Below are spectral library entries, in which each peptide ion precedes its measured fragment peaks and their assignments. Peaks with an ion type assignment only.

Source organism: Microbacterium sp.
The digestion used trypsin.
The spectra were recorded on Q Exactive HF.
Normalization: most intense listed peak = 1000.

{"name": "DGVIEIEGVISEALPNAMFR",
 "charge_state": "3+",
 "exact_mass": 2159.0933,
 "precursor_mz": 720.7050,
 "mz": [173.0566, 175.1193, 187.0725, 189.0873, 199.0713, 212.1033, 215.1392, 217.0818, 243.1335, 244.1292, 272.1240, 283.1396, 286.1389, 288.1197, 322.1897, 385.2091, 399.2252, 453.2267, 514.2532, 524.2646, 599.3408, 621.2831, 627.3297, 638.3096, 718.3394, 735.3611, 813.4043, 848.4449, 912.4738, 919.4867, 1048.5193, 1135.5563, 1248.6448],
 "int": [59, 79, 18, 19, 32, 35, 59, 87, 121, 133, 298, 31, 57, 61, 30, 31, 37, 34, 29, 27, 19, 20, 29, 92, 27, 1000, 37, 152, 105, 142, 30, 181, 66],
 "label": ["b2", "y1", "internal EG", "internal SE-CO", "internal SE-H2O", "internal PN", "internal IE-CO", "internal SE", "internal IE", "a3", "b3", "internal PNA", "internal EGV", "internal SEA", "y2", "b4", "internal GVIE", "y3", "b5", "y4", "a6", "y5-NH3", "b6", "y5", "y6-NH3", "y6", "b8", "y7", "b9", "y8", "y9", "y10", "y11"]}
Match confidence: 0.99